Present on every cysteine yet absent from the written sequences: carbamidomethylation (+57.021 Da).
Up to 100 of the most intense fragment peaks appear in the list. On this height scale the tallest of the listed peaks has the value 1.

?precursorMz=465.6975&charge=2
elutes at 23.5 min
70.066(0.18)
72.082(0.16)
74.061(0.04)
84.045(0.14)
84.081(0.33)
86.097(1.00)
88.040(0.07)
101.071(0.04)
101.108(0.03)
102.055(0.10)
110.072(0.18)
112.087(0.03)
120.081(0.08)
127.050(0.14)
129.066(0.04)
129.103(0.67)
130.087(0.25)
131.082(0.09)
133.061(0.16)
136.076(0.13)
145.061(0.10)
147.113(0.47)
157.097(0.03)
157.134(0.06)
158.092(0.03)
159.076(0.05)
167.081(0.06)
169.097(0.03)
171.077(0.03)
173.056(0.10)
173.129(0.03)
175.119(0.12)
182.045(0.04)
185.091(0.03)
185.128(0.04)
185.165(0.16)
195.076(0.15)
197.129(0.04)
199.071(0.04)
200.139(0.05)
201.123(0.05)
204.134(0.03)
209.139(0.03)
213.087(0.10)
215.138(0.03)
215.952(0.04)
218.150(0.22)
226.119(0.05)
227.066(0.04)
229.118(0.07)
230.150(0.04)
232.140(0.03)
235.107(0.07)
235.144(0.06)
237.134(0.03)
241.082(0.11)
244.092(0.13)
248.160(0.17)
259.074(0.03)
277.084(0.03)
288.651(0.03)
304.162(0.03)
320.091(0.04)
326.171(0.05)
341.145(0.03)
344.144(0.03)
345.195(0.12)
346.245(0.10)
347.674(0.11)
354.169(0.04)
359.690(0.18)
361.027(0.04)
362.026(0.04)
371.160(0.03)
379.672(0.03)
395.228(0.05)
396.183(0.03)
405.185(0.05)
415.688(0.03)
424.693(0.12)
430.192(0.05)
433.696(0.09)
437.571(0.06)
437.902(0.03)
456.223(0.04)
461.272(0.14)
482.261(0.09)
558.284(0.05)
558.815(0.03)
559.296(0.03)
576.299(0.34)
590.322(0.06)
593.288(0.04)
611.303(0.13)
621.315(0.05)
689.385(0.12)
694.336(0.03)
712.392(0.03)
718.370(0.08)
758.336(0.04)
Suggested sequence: GDM(+15.99)ESFTK, probability 99%
Error: +0.4 ppm; Matched intensity: 34%; Bonds covered: 6 of 7; Protein's organism: Ectocarpus siliculosus
Ion assignments: y1 +K (147.113), y2 +T (248.160), y3 +F (395.228), y4 +S (482.261), y5 +E (611.303), y6 +M(+15.99) (758.336), y6++ (379.672), b2 +GD (173.056), b3 +M(+15.99) (320.091), y1-H2O (129.103), y1-NH3 (130.087), y2-H2O (230.150), y5-H2O (593.288), y6-CH4SO (694.336), y6-CH4SO++ (347.674), y6-NH3++ (371.160), a2 (145.061), parent-CH4SO++ (433.696), imm T (74.061), imm E-H2O (84.045), imm K-NH3 (84.081), imm D (88.040), imm K (101.108), imm E (102.055), imm F (120.081)

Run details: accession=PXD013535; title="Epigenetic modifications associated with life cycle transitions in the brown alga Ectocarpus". The sample derives from Ectocarpus siliculosus. Conditions of this sample: strain: Ec32; material: histones from isolated nuclei; extract: acid-extracted histones, SDS-PAGE gel band, protease digest. Protease for the digest: trypsin. Instrument used: Q Exactive HF-X. Fragmentation used: HCD.